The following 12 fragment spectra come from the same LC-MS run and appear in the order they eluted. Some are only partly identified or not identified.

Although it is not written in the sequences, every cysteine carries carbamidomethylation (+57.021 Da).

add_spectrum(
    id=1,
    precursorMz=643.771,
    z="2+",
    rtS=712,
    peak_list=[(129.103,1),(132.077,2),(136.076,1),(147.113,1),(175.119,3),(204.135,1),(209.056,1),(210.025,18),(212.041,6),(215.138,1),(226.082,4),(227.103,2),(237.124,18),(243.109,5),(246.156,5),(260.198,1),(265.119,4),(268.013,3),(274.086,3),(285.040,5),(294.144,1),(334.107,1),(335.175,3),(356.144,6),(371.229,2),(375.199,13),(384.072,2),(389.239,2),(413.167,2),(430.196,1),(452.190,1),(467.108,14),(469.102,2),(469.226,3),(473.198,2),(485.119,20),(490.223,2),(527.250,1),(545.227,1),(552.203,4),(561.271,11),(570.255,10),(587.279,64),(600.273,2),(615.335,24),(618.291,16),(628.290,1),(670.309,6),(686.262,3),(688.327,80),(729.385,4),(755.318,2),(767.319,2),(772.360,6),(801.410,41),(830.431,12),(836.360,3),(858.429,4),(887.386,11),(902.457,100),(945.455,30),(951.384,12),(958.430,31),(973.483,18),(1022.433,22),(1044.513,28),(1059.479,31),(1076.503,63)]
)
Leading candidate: TYADM[+15.9949]AGPEMGK (90%)
Chemical formula: C53H83N13O20S2
Calculated mass: 1285.5319 Da
From protein: Mitochondrial phosphate carrier protein (PPAR00522_LOCUS16904, A0A7S0V9K2)
Position in protein: 133-144
Fragment annotation: 129.103 y1-H2O; 136.076 Y immonium; 147.113 y1; 204.135 y2; 237.124 a2; 265.119 b2; 335.175 y3; 561.271 y5; 618.291 y6; 836.360 y8; 951.384 y9; 958.430 y10-CH4SO; 1022.433 y10

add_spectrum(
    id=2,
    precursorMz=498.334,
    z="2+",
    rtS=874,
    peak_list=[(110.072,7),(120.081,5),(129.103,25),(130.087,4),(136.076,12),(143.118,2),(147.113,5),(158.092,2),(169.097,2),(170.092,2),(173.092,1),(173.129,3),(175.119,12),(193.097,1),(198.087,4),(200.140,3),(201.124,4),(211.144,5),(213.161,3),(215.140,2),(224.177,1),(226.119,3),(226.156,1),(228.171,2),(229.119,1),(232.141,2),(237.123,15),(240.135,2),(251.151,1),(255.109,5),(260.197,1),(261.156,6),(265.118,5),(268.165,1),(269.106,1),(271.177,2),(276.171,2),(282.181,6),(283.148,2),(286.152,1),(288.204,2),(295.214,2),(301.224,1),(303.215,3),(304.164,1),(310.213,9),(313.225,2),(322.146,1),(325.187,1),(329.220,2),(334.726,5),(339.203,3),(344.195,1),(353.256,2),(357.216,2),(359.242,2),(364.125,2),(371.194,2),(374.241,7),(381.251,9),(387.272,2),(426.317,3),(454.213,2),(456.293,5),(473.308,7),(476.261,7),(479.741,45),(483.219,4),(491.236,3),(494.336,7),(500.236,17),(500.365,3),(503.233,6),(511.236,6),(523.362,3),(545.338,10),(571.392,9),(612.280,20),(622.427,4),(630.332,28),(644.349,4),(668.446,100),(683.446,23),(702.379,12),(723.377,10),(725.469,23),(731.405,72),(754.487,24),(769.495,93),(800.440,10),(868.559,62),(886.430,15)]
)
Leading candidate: KLAPIVINK (90%)
Chemical formula: C47H86N12O11
Calculated mass: 994.6539 Da
From protein: Uncharacterized protein (PPAR00522_LOCUS5810, A0A7S0YCV7)
Position in protein: 91-99
Fragment annotation: 129.103 y1-H2O; 130.087 y1-NH3; 147.113 y1; 224.177 b2-H2O; 261.156 y2; 295.214 b3-H2O; 313.225 b3; 357.216 y3-NH3; 374.241 y3; 473.308 y4; 523.362 b5; 622.427 b6; 683.446 y6; 754.487 y7

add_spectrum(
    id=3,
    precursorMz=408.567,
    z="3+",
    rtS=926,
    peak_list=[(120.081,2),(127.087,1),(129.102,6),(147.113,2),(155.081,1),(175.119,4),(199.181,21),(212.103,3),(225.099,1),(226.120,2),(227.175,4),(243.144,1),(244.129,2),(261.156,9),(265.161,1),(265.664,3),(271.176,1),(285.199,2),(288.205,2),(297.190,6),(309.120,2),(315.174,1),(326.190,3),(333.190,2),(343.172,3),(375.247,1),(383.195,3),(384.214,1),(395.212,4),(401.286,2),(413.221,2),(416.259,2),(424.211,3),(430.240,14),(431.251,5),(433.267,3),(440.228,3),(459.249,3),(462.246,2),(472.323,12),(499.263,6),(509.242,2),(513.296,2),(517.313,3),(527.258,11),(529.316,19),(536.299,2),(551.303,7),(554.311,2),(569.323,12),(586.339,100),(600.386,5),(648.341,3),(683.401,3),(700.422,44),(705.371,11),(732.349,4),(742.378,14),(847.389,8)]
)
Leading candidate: GREPSPQALLR (90%)
Chemical formula: C52H90N18O16
Calculated mass: 1222.6782 Da
From protein: oligopeptidase A (PPAR00522_LOCUS4570, A0A7S0UST3)
Position in protein: 779-789
Fragment annotation: 175.119 y1; 212.103 b4-NH3++; 271.176 y2-NH3; 288.205 y2; 315.174 a3; 343.172 b3; 401.286 y3; 440.228 b4; 472.323 y4; 499.263 a5; 509.242 b5-H2O; 527.258 b5; 600.386 y5

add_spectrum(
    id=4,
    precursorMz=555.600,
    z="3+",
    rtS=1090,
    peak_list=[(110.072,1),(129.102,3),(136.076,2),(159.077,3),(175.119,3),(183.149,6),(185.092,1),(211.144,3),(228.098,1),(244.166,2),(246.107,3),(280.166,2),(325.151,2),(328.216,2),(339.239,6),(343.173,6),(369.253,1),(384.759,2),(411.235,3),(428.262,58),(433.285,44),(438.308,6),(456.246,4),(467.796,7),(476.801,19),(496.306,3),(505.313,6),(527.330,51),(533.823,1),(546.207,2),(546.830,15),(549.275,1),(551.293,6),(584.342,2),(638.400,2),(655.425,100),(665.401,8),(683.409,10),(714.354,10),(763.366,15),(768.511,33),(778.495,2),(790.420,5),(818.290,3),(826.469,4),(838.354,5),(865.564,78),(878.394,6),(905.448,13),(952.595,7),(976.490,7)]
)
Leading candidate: GVHPSACELYYVNR (90%)
Chemical formula: C73H109N21O22S
Calculated mass: 1663.7777 Da
From protein: RNA cytidine acetyltransferase (PPAR00522_LOCUS20090, A0A7S0VSC8)
Position in protein: 164-177
Fragment annotation: 110.072 H immonium; 129.102 a2; 136.076 Y immonium; 175.119 y1; 549.275 b6; 551.293 y4; 714.354 y5; 838.354 b8

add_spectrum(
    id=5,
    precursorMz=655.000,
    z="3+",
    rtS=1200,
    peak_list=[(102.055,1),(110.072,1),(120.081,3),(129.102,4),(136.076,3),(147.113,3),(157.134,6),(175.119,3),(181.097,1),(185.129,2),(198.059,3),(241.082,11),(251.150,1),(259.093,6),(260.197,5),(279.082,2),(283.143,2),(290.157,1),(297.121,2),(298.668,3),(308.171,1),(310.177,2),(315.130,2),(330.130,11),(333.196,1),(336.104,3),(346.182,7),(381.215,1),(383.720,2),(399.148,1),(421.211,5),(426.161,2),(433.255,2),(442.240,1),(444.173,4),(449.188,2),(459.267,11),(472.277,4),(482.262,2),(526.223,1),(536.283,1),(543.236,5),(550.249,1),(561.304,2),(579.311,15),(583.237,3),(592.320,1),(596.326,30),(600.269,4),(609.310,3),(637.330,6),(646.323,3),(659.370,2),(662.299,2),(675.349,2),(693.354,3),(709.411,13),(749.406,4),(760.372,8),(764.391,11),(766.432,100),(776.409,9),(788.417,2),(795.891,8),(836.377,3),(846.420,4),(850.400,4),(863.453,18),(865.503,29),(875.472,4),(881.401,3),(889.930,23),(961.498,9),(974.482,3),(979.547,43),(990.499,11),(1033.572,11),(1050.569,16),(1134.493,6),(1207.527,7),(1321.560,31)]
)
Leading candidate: ALSTAMDRVETESNPTLK (90%)
Chemical formula: C81H139N23O31S
Calculated mass: 1961.9728 Da
From protein: Glucose-6-phosphate 1-dehydrogenase (PPAR00522_LOCUS2316, A0A7S0UPM6)
Position in protein: 189-206
Fragment annotation: 102.055 E immonium; 129.102 y1-H2O; 147.113 y1; 157.134 a2; 185.129 b2; 260.197 y2; 659.370 y6; 760.372 y13++; 788.417 y7; 795.891 y14++; 846.420 b8; 889.930 y16++

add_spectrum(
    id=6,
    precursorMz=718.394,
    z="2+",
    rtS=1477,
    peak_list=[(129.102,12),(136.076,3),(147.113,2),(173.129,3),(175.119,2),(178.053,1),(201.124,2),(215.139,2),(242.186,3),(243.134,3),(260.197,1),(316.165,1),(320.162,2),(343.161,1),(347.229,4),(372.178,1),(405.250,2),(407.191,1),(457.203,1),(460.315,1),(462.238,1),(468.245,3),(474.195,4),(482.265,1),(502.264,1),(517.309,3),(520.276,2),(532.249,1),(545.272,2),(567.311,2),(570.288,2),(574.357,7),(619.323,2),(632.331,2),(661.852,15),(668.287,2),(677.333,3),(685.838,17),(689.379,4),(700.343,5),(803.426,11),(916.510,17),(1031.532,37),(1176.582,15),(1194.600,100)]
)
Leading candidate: IKYDLNDNLSLK (99%)
Chemical formula: C64H106N16O21
Calculated mass: 1434.7718 Da
From protein: Mitochondrial import receptor subunit TOM40 (PPAR00522_LOCUS12529, A0A7S0V429)
Position in protein: 130-141
Fragment annotation: 129.102 y1-H2O; 136.076 Y immonium; 147.113 y1; 173.129 int LS-CO; 201.124 int LS; 242.186 b2; 260.197 y2; 343.161 int DLN; 347.229 y3; 405.250 b3; 407.191 int KYD; 457.203 int LNDN; 460.315 y4; 502.264 b4-H2O; 520.276 b4; 574.357 y5; 661.852 y11++; 689.379 y6; 803.426 y7; 916.510 y8; 1031.532 y9; 1176.582 b10; 1194.600 y10

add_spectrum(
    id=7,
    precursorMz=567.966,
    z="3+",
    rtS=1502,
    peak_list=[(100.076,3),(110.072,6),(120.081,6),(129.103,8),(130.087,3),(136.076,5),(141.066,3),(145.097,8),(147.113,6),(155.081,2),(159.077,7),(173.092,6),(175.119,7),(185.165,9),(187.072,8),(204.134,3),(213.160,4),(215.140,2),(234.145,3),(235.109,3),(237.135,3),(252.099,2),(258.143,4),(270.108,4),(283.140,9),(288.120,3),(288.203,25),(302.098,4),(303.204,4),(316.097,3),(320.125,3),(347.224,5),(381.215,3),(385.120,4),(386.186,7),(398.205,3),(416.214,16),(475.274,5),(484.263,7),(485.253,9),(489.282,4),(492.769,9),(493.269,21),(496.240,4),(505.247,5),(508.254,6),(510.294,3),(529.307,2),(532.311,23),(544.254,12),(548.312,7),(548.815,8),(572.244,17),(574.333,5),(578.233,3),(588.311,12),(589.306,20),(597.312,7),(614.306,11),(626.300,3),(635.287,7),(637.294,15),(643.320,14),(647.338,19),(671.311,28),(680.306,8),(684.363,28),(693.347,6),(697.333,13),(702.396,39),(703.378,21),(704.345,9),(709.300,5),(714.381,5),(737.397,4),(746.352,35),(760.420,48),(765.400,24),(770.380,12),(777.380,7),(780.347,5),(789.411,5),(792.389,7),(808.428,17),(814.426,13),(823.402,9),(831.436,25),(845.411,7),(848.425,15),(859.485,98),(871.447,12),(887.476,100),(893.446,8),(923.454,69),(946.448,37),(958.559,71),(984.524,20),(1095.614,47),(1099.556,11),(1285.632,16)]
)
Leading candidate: ATGETFHVVLDTQGVK (99%)
Chemical formula: C75H120N20O25
Calculated mass: 1700.8733 Da
From protein: ferredoxin--NADP(+) reductase (PPAR00522_LOCUS18055, A0A7S0YNY5)
Position in protein: 81-96
Fragment annotation: 110.072 H immonium; 120.081 F immonium; 129.103 y1-H2O; 130.087 y1-NH3; 145.097 a2; 147.113 y1; 155.081 b2-H2O; 173.092 b2; 258.143 y5-NH3++; 270.108 int TGE-H2O; 288.120 int TGE; 303.204 y3; 386.186 int TFH; 485.253 int TFHV; 532.311 y5; 548.312 y10++; 548.815 y10++ M+1; 647.338 y6; 760.420 y7; 765.400 y14++; 859.485 y8; 958.559 y9; 1095.614 y10

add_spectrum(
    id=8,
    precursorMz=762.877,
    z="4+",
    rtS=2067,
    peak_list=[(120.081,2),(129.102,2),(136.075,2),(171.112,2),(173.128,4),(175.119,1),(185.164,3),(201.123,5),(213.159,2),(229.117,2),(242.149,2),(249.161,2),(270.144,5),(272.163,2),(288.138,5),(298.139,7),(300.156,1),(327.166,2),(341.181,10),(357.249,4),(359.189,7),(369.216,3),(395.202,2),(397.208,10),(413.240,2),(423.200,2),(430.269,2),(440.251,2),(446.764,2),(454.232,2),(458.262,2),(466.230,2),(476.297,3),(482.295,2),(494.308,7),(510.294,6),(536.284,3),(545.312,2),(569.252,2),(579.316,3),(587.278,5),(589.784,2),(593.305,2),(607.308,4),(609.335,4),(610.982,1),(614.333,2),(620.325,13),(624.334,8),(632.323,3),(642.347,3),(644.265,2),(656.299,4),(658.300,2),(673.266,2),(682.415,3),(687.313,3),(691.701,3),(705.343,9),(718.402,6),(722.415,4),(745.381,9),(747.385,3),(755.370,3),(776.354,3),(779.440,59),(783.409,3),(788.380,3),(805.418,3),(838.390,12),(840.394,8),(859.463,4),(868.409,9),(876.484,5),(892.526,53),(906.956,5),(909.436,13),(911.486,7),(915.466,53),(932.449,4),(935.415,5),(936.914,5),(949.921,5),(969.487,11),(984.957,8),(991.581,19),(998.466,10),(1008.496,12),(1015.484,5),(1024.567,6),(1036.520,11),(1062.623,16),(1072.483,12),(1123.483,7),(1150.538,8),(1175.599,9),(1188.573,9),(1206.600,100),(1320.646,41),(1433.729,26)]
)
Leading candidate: IGTAEVESALTEHNSCSEAAVIGIDHPIK (90%)
Chemical formula: C129H210N36O47S
Calculated mass: 3047.4870 Da
From protein: Acetyl-coenzyme A synthetase (PPAR00522_LOCUS11893, A0A6U0VSC6)
Position in protein: 549-577
Fragment annotation: 129.102 y1-H2O; 171.112 b2; 242.149 int AAV; 272.163 b3; 300.156 int AEV; 357.249 y3; 423.200 int GIDH; 446.764 y8++; 454.232 b5-H2O; 476.297 y4-H2O; 494.308 y4; 609.335 y5; 722.415 y6; 779.440 y7; 892.526 y8; 991.581 y9; 1062.623 y10; 1320.646 b13-H2O

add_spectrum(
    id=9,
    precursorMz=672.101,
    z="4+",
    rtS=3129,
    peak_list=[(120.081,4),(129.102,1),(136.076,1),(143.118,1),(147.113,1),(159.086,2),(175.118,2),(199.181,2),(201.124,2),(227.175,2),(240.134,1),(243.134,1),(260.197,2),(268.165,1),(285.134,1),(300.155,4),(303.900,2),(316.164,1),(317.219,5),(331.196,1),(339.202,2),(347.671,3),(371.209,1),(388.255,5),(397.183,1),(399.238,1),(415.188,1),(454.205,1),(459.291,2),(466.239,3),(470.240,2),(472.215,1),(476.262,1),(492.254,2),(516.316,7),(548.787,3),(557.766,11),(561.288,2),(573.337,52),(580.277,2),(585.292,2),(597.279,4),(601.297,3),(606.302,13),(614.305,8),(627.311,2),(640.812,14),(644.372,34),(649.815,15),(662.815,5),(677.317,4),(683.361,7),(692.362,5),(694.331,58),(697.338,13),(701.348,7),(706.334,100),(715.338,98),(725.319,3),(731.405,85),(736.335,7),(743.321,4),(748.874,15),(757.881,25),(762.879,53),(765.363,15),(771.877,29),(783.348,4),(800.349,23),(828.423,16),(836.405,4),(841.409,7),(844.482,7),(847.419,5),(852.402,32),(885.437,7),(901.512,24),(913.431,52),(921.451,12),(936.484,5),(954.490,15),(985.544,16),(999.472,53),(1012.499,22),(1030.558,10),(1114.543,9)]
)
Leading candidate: MPGLAHPHLCLDSILEGISAGGAAGLK (99%)
Chemical formula: C117H193N33O35S2
Calculated mass: 2684.3778 Da
From protein: 3-hydroxyacyl-CoA dehydrogenase (PPAR00522_LOCUS4198, A0A7S0UTE4)
Position in protein: 235-261
Fragment annotation: 129.102 y1-H2O; 147.113 y1; 199.181 int IL-CO; 201.124 int SI; 227.175 int IL; 243.134 int LE; 260.197 y2; 268.165 int PGL; 300.155 int LEG; 317.219 y3; 339.202 int PGLA; 388.255 y4; 459.291 y5; 470.240 b5; 476.262 int PGLAH; 516.316 y6; 557.766 b10++; 573.337 y7; 614.305 b11++; 644.372 y8; 662.815 b12-H2O++; 706.334 b13-H2O++; 715.338 b13++; 731.405 y9; 762.879 b14-H2O++; 771.877 b14++; 828.423 b15++; 841.409 b8; 844.482 y10; 901.512 y11; 921.451 b17++; 936.484 b9-H2O; 954.490 b9; 1012.499 b19-H2O++; 1030.558 y12; 1114.543 b10

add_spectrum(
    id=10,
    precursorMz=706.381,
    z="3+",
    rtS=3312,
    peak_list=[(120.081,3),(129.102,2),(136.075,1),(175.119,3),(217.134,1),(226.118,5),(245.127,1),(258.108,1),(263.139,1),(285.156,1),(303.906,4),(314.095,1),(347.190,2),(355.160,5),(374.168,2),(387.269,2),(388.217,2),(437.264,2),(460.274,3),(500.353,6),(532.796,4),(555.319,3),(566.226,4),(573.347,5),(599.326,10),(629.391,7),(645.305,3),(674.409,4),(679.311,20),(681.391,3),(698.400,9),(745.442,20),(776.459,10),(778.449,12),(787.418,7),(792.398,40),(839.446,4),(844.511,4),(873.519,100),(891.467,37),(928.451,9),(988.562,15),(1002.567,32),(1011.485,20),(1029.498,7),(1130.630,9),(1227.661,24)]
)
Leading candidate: NGAGAGHLLVPQEPFELLVR (90%)
Chemical formula: C96H153N27O27
Calculated mass: 2116.1429 Da
From protein: Dynamin stalk domain-containing protein (PPAR00522_LOCUS448, A0A7S0Y764)
Position in protein: 104-123
Fragment annotation: 120.081 F immonium; 175.119 y1; 217.134 int PF-CO; 226.118 int PQ; 245.127 int PF; 258.108 int QE; 355.160 int PQE; 374.168 int EPF; 387.269 y3; 437.264 y7++; 500.353 y4; 629.391 y5; 776.459 y6; 873.519 y7; 1002.567 y8; 1130.630 y9; 1227.661 y10

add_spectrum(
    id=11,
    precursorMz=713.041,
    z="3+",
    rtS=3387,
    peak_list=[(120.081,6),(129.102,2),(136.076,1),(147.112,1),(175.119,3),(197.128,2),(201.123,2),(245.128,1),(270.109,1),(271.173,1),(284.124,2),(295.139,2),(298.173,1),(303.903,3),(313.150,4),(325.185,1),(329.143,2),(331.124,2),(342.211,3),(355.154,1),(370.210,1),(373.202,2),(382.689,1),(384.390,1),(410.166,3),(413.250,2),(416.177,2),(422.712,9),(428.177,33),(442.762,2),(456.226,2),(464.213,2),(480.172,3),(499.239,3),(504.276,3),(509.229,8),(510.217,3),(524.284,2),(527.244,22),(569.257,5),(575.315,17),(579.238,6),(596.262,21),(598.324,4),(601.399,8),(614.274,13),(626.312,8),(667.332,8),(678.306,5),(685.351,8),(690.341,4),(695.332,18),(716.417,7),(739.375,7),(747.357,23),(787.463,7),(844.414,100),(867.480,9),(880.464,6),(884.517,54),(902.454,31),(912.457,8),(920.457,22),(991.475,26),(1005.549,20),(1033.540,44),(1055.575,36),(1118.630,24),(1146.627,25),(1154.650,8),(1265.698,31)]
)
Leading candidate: IREVGMFSLLFPGDASLER (99%)
Chemical formula: C96H153N25O28S
Calculated mass: 2136.1038 Da
From protein: GMP synthase [glutamine-hydrolyzing] (PPAR00522_LOCUS17703, A0A7S0YS74)
Position in protein: 25-43
Fragment annotation: 120.081 F immonium; 175.119 y1; 201.123 int SL; 245.128 int FP; 270.109 int PGD; 331.124 int GDAS; 422.712 y8++; 428.177 int PGDAS; 504.276 y4; 575.315 y5; 690.341 y6; 747.357 y7; 844.414 y8; 902.454 b8-H2O; 920.457 b8; 991.475 y9; 1005.549 a9; 1033.540 b9; 1118.630 a10; 1146.627 b10
Likely interfering peptide: AGAGLAAGAVGALVGNPADLSLIR/3 at m/z 712.07, with 370.210 b5; 601.399 y5; 787.463 y7; 884.517 y8; 1055.575 y10; 1154.650 y11

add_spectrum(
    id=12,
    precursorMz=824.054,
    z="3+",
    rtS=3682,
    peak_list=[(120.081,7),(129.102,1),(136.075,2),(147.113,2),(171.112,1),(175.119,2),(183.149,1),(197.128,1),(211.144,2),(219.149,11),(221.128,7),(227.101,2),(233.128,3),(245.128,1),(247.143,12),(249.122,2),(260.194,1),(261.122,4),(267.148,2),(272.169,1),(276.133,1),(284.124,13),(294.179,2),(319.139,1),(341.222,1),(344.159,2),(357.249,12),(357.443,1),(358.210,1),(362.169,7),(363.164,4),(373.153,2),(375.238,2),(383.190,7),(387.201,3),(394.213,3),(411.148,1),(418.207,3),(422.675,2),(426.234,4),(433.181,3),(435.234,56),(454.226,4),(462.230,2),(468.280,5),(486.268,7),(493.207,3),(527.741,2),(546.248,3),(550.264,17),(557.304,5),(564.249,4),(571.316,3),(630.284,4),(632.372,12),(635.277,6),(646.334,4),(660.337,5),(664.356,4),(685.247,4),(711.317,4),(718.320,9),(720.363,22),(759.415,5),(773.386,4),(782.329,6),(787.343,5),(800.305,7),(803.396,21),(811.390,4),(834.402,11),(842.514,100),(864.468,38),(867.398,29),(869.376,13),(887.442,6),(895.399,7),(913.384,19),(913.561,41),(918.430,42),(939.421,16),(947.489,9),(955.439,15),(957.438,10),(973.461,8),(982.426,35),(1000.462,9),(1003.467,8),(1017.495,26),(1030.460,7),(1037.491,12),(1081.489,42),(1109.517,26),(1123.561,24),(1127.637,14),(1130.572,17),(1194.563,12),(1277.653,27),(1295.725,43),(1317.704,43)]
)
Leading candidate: VFFPYTMAATM[+15.9949]LVDM[+15.9949]GIDPYR (50%) or VFFPYTM[+15.9949]AATMLVDM[+15.9949]GIDPYR (50%)
Localization is not certain.
From protein: 3-hydroxyacyl-CoA dehydrogenase (PPAR00522_LOCUS4198, A0A7S0UTE4)
Position in protein: 500-520
Fragment annotation (first sequence): 120.081 F immonium; 136.075 Y immonium; 175.119 y1; 219.149 a2; 247.143 b2; 344.159 int PYT-H2O; 362.169 int PYT; 383.190 int GIDP; 394.213 b3; 418.207 y3-NH3; 435.234 y3; 493.207 int PYTM; 550.264 y4; 564.249 int PYTMA; 720.363 y6; 803.396 y7-CH4SO; 867.398 y7; 918.430 y8-CH4SO; 957.438 b8; 982.426 y8; 1017.495 y9-CH4SO; 1030.460 y18-NH3++; 1081.489 y9; 1130.572 y10-CH4SO; 1194.563 y10

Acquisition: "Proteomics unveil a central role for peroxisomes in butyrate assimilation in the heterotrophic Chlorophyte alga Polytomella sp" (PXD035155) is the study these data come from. The sample was obtained from Polytomella sp. SAG 198.80. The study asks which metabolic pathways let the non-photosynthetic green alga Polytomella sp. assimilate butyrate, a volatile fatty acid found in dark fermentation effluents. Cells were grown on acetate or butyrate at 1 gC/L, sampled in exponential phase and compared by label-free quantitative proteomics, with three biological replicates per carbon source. The digestion used trypsin. The peptides were measured on Q Exactive HF.